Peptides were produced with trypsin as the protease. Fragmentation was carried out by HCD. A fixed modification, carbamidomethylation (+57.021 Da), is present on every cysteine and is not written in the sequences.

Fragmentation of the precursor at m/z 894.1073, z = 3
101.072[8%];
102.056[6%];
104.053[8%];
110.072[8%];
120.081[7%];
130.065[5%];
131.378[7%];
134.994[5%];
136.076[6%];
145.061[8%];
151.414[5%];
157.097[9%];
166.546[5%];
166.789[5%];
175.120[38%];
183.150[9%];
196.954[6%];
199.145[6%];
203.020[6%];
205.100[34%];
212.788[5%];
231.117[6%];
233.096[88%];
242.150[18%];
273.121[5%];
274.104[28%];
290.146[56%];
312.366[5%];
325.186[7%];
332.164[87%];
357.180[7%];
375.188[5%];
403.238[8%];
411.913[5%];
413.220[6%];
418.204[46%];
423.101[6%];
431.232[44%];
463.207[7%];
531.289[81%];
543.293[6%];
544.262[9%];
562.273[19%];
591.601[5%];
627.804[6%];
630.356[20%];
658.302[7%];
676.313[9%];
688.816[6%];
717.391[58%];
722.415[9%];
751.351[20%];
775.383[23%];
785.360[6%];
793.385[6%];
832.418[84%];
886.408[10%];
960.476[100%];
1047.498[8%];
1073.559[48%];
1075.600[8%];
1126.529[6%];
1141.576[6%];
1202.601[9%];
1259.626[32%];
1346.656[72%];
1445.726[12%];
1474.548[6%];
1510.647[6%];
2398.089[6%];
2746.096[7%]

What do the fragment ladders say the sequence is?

Precursor m/z = 894.1073, charge = 3+, neutral mass = 2679.300 Da.

y series, C-terminal end first, starting from the mass of water plus a proton (19.018):
y1 175.120: +156.102 = R
y2 290.146: +115.026 = D
y3 418.204: +128.058 = Q
y4 531.289: +113.085 = L/I
y5 630.356: +99.067 = V
y6 717.391: +87.035 = S
y7 832.418: +115.027 = D
y8 960.476: +128.058 = Q
y9 1073.559: +113.083 = L/I
y10 1202.601: +129.042 = E
y11 1259.626: +57.025 = G
y12 1346.656: +87.030 = S
y13 1445.726: +99.070 = V
Last y ion to whole peptide (MH+): 1234.58 = residues not identified by this step

b series, reading in from the N-terminus, initial value a proton (1.007):
b2 233.096: +232.089 = a gap that could be M + T
b3 332.164: +99.068 = V
b4 431.232: +99.068 = V
b5 562.273: +131.041 = M
b? 676.313: +114.040 = a mass that would fit N, or G + G
b? 775.383: +99.070 = V
b? 1047.498: +272.115 = residues not identified by this step

Between the cleavages of b 1047.498 and y 1445.726, by the precursor mass: 188.09 = a gap that could be S + T

Together the steps give {232.089}VVM{114.040}V{272.115}{188.09}VSGELQDSVLQDR, with each open stretch written as its mass. L stands for leucine or isoleucine, which have the same mass.

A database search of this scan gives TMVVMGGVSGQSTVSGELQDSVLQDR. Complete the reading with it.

TM accounts for the 232.089 gap (calc. 232.088).
GG accounts for the 114.040 gap (calc. 114.043).
SGQ accounts for the 272.115 gap (calc. 272.112).
ST accounts for the 188.09 gap (calc. 188.080).
The peptide's calculated mass is 2679.284 Da.

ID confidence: confident, 99%
Fragment ions:
- 101.072: immonium Q
- 102.056: immonium E
- 104.053: immonium M
- 145.061: int(SG)
- 157.097: int(GV)
- 175.120: y_1
- 199.145: int(VV)
- 205.100: a_2
- 231.117: int(MV)
- 233.096: b_2
- 242.150: int(LQ)
- 273.121: y_2-17
- 274.104: int(SGE)
- 290.146: y_2
- 332.164: b_3
- 357.180: int(LQD)
- 375.188: int(STVS)
- 403.238: a_4
- 413.220: b_4-18
- 418.204: y_3
- 431.232: b_4
- 531.289: y_4
- 544.262: b_5-18
- 562.273: b_5
- 630.356: y_5
- 658.302: b_7-18
- 676.313: b_7
- 717.391: y_6
- 775.383: b_8
- 832.418: y_7
- 960.476: y_8
- 1047.498: b_11
- 1073.559: y_9
- 1202.601: y_10
- 1259.626: y_11
- 1346.656: y_12
- 1445.726: y_13